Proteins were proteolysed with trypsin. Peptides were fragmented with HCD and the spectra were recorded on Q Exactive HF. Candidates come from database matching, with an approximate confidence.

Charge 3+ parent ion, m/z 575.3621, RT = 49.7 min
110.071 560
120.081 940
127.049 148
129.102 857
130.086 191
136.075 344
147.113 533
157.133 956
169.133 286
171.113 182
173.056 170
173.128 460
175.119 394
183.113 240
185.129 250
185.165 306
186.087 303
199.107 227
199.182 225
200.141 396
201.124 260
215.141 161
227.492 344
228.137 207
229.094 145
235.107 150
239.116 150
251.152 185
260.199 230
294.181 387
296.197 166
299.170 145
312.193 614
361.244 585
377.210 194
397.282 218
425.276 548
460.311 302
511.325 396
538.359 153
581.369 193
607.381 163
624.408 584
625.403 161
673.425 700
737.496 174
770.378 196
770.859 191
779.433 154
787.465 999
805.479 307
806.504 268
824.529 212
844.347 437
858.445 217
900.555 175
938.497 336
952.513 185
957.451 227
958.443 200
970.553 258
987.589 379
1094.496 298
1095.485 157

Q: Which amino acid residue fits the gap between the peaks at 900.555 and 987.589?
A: The spacing of 87.034 matches serine (S), whose residue mass is 87.032.

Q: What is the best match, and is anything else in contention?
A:
1. AKPTLIISLNGGVVTIK - confident

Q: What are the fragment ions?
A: 129.102 = y1-H2O+; 130.086 = y1-NH3+; 147.113 = y1+; 183.113 = b2-NH3+; 200.141 = b2+; 229.094 = int. NGG; 260.199 = y2+; 294.181 = int. PTL-H2O; 312.193 = int. PTL; 361.244 = y3+; 425.276 = int. PTLI; 460.311 = y4+; 511.325 = b5+; 538.359 = int. PTLII; 607.381 = y12++; 624.408 = b6+; 673.425 = y7+; 737.496 = b7+; 787.465 = y8+; 806.504 = b8-H2O+; 824.529 = b8+; 900.555 = y9+; 970.553 = y10-NH3+; 987.589 = y10+

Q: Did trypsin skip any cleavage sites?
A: Count: 0.

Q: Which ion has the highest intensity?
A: m/z 787.465 represents y8+, namely the last 8 residues (NGGVVTIK), charge 1+.

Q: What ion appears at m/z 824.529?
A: The ion b8+ gives the peak at m/z 824.529; it corresponds to the first 8 residues (AKPTLIIS), charge 1+.